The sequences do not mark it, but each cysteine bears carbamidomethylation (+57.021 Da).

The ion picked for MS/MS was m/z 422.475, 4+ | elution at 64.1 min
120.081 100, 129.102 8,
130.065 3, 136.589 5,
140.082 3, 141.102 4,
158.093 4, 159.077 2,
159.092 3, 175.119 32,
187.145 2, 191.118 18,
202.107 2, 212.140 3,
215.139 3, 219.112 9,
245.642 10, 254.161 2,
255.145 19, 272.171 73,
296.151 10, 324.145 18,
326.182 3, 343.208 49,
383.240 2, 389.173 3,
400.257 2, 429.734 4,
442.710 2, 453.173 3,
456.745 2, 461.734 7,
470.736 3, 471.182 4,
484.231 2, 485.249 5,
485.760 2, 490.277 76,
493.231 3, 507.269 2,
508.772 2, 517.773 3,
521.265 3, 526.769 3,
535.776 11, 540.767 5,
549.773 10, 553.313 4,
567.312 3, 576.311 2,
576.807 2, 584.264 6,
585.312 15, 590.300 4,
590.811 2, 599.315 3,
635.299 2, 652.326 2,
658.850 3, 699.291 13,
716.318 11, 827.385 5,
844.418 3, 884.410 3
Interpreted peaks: 175.119 [y1] | 272.171 [y2] | 136.589 [y2++] | 343.208 [y3] | 490.277 [y4] | 245.642 [y4++] | 324.145 [b2] | 471.182 [b3] | 584.264 [b4] | 699.291 [b5] | 827.385 [b6] | 470.736 [b7++] | 521.265 [b8++] | 549.773 [b9++] | 158.093 [y1-NH3] | 254.161 [y2-H2O] | 255.145 [y2-NH3] | 326.182 [y3-NH3] | 453.173 [b3-H2O] | 461.734 [b7-H2O++] | 540.767 [b9-H2O++] | 590.300 [b10-H2O++] | 296.151 [a2] | 159.077 [internal TG] | 187.145 [internal LT-CO] | 191.118 [internal FA-CO] | 215.139 [internal LT] | 219.112 [internal FA] | 400.257 [internal KLTG] | 120.081 [imm F] | 159.092 [imm W]
Ranked matches:
1) HWM(+15.99)LDKLTGVFAPR [99%]
Mods: oxidation on M3
Formula: C78H119N21O19S
Cleavages seen: 12 of 13
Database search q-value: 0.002
Stretches of unproven order: H1-W2

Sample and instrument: The specimen is from Mus musculus. Sample details: material: macrophages; treatment: lipopolysaccharide; extract: K-ε-GG ubiquitin remnant peptide enrichment. Digestion was done with trypsin. Instrument: Q Exactive, HCD.